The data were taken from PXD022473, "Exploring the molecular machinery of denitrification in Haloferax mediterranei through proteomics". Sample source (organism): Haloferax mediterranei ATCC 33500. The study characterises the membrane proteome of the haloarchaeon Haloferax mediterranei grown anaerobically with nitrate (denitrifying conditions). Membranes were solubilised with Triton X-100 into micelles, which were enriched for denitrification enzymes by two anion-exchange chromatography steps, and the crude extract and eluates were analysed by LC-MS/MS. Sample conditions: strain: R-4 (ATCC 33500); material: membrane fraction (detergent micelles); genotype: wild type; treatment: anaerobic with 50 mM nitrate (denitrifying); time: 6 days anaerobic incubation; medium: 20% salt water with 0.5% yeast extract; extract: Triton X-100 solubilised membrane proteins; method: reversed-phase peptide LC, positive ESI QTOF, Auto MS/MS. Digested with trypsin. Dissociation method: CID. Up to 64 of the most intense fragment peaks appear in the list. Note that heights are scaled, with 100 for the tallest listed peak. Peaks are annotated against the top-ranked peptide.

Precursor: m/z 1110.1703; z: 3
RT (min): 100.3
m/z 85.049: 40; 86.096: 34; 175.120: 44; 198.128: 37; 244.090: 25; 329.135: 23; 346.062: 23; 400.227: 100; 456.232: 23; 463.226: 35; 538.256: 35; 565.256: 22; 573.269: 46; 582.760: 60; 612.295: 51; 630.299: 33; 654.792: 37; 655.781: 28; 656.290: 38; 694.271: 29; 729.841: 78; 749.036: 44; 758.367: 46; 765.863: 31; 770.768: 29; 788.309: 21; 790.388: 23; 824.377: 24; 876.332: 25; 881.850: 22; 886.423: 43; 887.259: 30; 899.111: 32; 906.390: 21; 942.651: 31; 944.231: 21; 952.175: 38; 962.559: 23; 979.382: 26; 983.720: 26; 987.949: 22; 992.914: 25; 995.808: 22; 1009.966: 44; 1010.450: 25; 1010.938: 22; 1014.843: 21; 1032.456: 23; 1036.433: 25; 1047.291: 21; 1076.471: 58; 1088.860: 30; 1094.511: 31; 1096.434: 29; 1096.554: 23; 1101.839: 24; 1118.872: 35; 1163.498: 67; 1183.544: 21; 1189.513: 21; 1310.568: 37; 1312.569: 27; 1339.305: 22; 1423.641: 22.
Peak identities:
175.120: y_1 +R
400.227: y_3 +PQ
790.388: y_7
1076.471: y_10 +N(+0.98)GN
1163.498: y_11 +S
1310.568: y_12 +F
655.781: y_12^2
1423.641: y_13 +I
630.299: b_6
758.367: b_7 +Q
886.423: b_8 +Q
612.295: b_6-H2O
1183.544: b_11-H2O
1312.569: b_12-NH3
86.096: imm L/I
Match: LTETGQQQESVQEAMMNIFSN(+0.98)GNAFGDPQR (confidence 65%) / LTETGQQQESVQEAMMNIFSNGN(+0.98)AFGDPQR (confidence 15%)